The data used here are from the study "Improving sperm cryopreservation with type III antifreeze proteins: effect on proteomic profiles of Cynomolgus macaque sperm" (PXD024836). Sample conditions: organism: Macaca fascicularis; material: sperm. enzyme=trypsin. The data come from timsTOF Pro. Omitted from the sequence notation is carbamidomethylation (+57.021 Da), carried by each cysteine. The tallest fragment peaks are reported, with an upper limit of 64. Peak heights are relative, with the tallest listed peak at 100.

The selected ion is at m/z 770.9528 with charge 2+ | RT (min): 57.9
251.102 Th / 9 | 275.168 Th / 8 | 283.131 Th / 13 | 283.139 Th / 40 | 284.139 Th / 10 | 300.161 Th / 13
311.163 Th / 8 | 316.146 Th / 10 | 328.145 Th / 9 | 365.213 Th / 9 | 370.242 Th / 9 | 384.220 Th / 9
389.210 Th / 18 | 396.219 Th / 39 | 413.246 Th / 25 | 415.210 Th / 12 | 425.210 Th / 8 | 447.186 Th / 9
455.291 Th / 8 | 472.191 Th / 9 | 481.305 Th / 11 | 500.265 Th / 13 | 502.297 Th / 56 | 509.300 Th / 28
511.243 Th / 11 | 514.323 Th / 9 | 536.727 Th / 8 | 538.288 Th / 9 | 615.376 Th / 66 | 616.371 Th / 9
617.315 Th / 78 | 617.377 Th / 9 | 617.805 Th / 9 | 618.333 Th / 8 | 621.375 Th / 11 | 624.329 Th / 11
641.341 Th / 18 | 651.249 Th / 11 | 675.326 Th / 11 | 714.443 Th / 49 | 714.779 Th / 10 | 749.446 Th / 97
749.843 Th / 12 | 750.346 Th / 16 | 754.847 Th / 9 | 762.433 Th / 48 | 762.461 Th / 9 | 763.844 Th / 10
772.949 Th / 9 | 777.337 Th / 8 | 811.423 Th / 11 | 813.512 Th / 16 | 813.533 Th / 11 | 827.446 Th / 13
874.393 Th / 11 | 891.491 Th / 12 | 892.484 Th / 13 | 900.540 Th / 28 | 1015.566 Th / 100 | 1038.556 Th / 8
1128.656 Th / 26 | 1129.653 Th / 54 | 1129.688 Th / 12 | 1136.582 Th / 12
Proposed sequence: K(carb)GALLDSVVILGGQK (0.90)
Monoisotopic mass: 1539.8984 Da
Explained intensity: 48%
Cleavages seen: 10 of 14
Annotated peaks:
y(2) 275.168
y(4) 389.210
y(5) 502.297
y(6) 615.376
y(7) 714.443
y(8) 813.512
y(9) 900.540
y(10) 1015.566
y(11) 1128.656
y(12)^2 621.375
b(3) 300.161
b(4) 413.246
b(8) 827.446
b(3)-NH3 283.139
b(4)-NH3 396.219
b(5)-NH3 509.300
b(6)-NH3 624.329
prec-NH3^2 762.433
int. LDS 316.146